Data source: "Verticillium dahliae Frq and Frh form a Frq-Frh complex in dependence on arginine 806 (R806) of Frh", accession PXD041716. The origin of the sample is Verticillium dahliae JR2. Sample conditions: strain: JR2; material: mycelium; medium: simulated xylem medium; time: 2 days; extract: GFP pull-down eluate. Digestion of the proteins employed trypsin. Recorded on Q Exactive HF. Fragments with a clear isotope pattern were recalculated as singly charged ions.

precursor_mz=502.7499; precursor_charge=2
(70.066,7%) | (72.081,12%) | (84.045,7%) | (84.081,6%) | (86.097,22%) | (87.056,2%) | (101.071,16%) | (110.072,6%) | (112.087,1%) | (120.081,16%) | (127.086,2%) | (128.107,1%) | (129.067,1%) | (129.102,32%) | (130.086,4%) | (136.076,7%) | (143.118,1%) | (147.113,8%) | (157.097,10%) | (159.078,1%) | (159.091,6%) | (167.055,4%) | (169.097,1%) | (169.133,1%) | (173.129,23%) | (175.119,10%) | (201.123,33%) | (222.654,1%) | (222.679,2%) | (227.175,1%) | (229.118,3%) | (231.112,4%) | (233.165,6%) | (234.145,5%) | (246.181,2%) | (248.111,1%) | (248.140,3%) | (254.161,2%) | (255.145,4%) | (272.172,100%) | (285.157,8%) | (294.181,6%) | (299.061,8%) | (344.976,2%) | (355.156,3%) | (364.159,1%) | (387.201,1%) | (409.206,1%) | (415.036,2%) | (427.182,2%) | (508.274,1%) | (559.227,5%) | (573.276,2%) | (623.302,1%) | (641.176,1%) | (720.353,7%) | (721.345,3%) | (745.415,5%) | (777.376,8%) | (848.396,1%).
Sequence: GVQFWDPR
Reliability: 0.99
Formula: C47H65N13O12 | Error: -2.3 ppm | Share of listed intensity explained: 55% | Bonds covered: 6 of 7 | Protein's organism: Verticillium dahliae | Measured neutral mass: 1003.485 Da | Order taken from the database: G1-V2
Peak assignments: 70.066 is P immonium; 72.081 is V immonium; 84.045 is Q-NH3 immonium; 101.071 is Q immonium; 112.087 is R-NH3 immonium; 120.081 is F immonium; 129.102 is a(2); 157.097 is b(2); 159.091 is W immonium; 175.119 is y(1); 254.161 is y(2)-H2O; 255.145 is y(2)-NH3; 272.172 is y(2); 285.157 is b(3); 387.201 is y(3); 573.276 is y(4); 720.353 is y(5); 848.396 is y(6)